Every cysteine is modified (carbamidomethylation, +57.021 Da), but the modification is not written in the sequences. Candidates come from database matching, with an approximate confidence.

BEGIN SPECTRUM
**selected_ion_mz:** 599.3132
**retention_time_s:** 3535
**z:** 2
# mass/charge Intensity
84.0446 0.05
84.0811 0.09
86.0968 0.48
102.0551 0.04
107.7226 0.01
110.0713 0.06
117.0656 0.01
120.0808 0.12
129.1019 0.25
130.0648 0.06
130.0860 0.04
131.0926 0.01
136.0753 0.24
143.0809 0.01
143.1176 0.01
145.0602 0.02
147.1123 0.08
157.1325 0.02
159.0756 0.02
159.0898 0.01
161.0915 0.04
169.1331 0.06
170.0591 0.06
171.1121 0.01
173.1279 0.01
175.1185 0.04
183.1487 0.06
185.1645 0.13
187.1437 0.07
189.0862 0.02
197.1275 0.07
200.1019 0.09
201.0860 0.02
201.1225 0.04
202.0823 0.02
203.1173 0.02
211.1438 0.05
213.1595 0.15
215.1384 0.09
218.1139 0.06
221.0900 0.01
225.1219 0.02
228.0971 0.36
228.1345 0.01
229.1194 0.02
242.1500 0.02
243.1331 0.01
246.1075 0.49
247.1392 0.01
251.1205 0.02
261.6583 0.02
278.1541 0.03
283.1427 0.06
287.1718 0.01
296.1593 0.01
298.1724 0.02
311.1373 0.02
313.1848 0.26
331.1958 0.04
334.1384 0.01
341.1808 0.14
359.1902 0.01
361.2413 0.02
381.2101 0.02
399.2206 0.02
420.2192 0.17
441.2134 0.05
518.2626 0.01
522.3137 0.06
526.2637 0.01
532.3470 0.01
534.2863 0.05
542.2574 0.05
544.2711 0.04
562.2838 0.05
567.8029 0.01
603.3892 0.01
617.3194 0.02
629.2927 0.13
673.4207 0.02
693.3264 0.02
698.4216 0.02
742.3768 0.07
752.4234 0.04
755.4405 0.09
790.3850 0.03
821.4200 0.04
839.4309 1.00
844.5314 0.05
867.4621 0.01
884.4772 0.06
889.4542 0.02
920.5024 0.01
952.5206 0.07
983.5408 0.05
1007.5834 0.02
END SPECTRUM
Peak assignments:
- y1, 147.1123
- y2, 278.1541
- y3, 441.2134
- y4, 542.2574
- y5, 629.2927
- y6, 742.3768
- y7, 839.4309
- y7(2+), 420.2192
- y8, 952.5206
- b2, 145.0602
- b3, 246.1075
- b4, 359.1902
- y1-18, 129.1019
- y1-17, 130.0860
- y7-18, 821.4200
- b3-18, 228.0971
- b4-18, 341.1808
- a2, 117.0656
- a3, 218.1139
- a4, 331.1958
- int. GT, 159.0756
- int. ST-28, 161.0915
- int. LS-28, 173.1279
- int. LP-28, 183.1487
- int. TL-28, 187.1437
- int. ST, 189.0862
- int. TL-18, 197.1275
- int. LS, 201.1225
- int. LP, 211.1438
- int. TL, 215.1384
- int. PLS, 298.1724
- int. PLST, 399.2206
- int. PLSTY, 562.2838
- int. PLSTYM, 693.3264
- Imm-K-17, 84.0811
- Imm-L/I, 86.0968
- Imm-Y, 136.0753
Candidates:
1. SGTLPLSTYMK: secure, 99%
Calculated monoisotopic mass: 1196.6111 Da
Bond coverage: 9 of 10
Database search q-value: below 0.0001
Order not fixed by the main ion series: S1-G2

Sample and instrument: The specimen is from Nasonia vitripennis. Digest: trypsin. The instrument was Q Exactive HF.